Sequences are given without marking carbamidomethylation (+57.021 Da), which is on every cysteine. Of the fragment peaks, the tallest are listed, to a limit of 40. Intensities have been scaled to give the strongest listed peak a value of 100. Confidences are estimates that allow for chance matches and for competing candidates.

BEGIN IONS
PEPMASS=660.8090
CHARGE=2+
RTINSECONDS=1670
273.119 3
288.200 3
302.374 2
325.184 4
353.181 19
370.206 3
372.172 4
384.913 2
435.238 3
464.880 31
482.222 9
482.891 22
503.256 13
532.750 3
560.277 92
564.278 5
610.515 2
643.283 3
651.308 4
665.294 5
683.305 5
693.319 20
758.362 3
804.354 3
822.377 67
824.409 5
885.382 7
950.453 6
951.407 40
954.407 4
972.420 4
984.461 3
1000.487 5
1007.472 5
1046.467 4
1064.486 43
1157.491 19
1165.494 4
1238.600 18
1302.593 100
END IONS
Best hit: QQLEEEQ(deam)M(ox)LR (confidence 99%)
Precursor error: +0.5 ppm; Intensity explained: 39%; Bonds covered: 7 of 9; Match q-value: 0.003; Order taken from the database: L9-R10
Peak assignments: {"y2+": 288.200, "b3-NH3+": 353.181, "b3+": 370.206, "internal-LEE": 372.172, "y3+": 435.238, "b4-NH3+": 482.222, "y8++": 532.750, "y4+": 564.278, "y5+": 693.319, "y6-CH4SO+": 758.362, "y6-H2O+": 804.354, "y6+": 822.377, "y7+": 951.407, "y8-CH4SO+": 1000.487, "y8-H2O+": 1046.467, "y8+": 1064.486}

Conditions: Species sampled: Paramecium tetraurelia. Proximity-labelled proteins separated in gel; plugs destained, reduced (DTT), alkylated (IAA), trypsin digested, ZipTip desalted; nano-LC C18 98-min gradient on Q Exactive Plus, positive mode, Top20 HCD DDA. Enzyme used for proteolysis: trypsin.